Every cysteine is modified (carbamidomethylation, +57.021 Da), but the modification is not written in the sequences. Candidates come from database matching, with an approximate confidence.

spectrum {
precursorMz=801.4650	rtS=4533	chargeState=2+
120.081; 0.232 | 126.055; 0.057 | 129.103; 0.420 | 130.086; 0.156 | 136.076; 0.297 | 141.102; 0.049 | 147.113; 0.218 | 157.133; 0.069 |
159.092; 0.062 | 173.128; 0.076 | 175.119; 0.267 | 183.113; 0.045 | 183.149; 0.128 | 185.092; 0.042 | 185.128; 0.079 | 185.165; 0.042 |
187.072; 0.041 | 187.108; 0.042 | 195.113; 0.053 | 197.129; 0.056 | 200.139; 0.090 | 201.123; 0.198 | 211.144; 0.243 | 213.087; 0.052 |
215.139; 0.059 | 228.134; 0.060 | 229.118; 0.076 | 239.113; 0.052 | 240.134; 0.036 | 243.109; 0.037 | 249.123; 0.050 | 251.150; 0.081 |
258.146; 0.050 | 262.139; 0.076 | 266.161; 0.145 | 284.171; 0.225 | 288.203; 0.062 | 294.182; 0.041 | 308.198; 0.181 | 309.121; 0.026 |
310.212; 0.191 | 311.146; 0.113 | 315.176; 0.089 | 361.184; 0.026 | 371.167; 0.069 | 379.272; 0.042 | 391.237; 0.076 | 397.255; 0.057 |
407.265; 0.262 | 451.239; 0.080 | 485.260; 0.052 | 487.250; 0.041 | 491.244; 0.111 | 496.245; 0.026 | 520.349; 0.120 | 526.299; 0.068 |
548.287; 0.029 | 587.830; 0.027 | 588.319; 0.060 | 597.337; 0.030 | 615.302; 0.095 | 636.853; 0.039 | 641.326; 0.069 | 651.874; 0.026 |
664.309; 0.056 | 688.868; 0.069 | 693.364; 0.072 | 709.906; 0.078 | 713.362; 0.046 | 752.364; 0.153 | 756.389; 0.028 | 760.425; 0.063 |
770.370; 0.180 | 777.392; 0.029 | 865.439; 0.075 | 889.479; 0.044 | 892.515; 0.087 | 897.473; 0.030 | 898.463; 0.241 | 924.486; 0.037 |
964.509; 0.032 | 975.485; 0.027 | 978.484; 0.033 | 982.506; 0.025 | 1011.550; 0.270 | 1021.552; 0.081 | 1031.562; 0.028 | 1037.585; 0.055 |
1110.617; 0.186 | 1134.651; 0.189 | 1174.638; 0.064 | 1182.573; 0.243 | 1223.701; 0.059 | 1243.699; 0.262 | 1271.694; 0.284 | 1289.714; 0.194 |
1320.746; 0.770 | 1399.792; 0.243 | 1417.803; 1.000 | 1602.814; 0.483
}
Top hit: LAPPLVIKEDELHK (firm)
Modifications: none
Formula: C74H124N18O21
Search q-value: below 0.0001
Peak labels:
  129.103 y1-H2O
  130.086 y1-NH3
  147.113 y1
  157.133 a2
  185.128 b2
  266.161 y2-H2O
  284.171 y2
  308.198 int(PPL)
  310.212 int(PLV)
  397.255 y3
  407.265 int(PPLV)
  520.349 int(PPLVI)
  526.299 y4
  641.326 y5
  651.874 y11-H2O++
  752.364 y6-H2O
  770.370 y6
  898.463 y7
  1011.550 y8
  1110.617 y9
  1223.701 y10
  1320.746 y11
  1399.792 y12-H2O
  1417.803 y12

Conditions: The sample comes from Schistosoma mansoni. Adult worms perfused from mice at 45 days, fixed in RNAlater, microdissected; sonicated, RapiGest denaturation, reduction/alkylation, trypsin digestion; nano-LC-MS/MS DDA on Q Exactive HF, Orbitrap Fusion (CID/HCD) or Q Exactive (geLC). Recorded for this sample: material: male head; time: adult, 45 days after mouse infection; sex: male. Digestion of the proteins employed trypsin.